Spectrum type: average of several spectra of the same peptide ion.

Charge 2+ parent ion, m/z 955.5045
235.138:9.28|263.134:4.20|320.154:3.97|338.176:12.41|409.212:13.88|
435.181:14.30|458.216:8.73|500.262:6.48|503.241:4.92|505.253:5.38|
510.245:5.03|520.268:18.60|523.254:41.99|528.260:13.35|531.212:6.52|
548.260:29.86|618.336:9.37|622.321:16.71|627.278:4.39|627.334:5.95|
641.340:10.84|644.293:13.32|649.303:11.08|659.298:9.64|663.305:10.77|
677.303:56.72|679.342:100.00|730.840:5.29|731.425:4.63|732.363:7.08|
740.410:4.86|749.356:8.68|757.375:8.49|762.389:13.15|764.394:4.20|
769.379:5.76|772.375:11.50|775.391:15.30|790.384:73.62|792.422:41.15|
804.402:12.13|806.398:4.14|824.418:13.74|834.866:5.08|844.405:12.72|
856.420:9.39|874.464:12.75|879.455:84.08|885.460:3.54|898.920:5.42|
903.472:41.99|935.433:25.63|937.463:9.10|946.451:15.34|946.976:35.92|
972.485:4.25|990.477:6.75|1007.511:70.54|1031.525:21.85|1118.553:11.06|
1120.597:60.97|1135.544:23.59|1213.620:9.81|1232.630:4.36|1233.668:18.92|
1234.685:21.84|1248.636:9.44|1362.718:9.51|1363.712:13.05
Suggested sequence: YVGDLEILQSLGVNAYR
Certainty: very strong, 99%
PTMs: none; Theoretical neutral mass: 1908.9945 Da; Matched intensity: 75%; Bonds covered: 14 of 16
Peak labels:
338.176  y2
409.212  y3
523.254  y4
622.321  y5
679.342  y6
792.422  y7
879.455  y8
1007.511  y9
1120.597  y10
1233.668  y11
1362.718  y12
824.418  y15^2
263.134  b2
320.154  b3
435.181  b4
548.260  b5
677.303  b6
790.384  b7
903.472  b8
1031.525  b9
1118.553  b10
775.391  y7-NH3
990.477  y9-NH3
659.298  b6-H2O
772.375  b7-H2O
885.460  b8-H2O
1213.620  b11-H2O
235.138  a2
520.268  a5
649.303  a6
762.389  a7
946.976  parent-NH3^2
1234.685  y11 13C
1363.712  y12 13C

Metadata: Taxon: Zea mays. Fragmentation mode: CID.